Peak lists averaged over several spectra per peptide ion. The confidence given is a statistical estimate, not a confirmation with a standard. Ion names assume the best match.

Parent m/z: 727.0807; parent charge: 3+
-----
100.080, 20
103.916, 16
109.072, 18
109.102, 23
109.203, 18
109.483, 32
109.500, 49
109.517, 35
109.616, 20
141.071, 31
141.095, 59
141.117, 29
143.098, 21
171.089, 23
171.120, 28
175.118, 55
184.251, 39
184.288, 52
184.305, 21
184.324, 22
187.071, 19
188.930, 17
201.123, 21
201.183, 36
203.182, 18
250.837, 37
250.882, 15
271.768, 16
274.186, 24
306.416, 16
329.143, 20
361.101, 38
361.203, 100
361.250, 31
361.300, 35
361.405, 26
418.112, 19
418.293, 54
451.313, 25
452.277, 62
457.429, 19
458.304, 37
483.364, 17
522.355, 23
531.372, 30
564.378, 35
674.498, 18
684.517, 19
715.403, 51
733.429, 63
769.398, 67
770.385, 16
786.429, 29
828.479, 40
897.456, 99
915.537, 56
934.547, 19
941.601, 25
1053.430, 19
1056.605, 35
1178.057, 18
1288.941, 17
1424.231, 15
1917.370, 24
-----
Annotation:
m/z 175.12: y1 +R
m/z 274.19: y2 +V
m/z 458.30: y4 +AI
m/z 715.40: y6 +QE
m/z 828.48: y7 +L
m/z 1056.61: y9 +DL
m/z 452.28: b1 +(+304.21)-F
m/z 769.40: b4 +TTD
m/z 897.46: b5 +Q
m/z 329.14: int. QEA
Proposed peptides:
1. (+304.21)-FTTDQLLDLLQEAIVR | secure
Modifications: an iTRAQ 8-plex tag on the N-terminus
Formula: C91[13C]7H163N24[15N]O30
Calculated monoisotopic mass: 2178.2203 Da
Intensity explained: 24%
Protein's organism: Arabidopsis thaliana

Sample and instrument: The biological source of the sample is Arabidopsis thaliana. Dissociation method: HCD.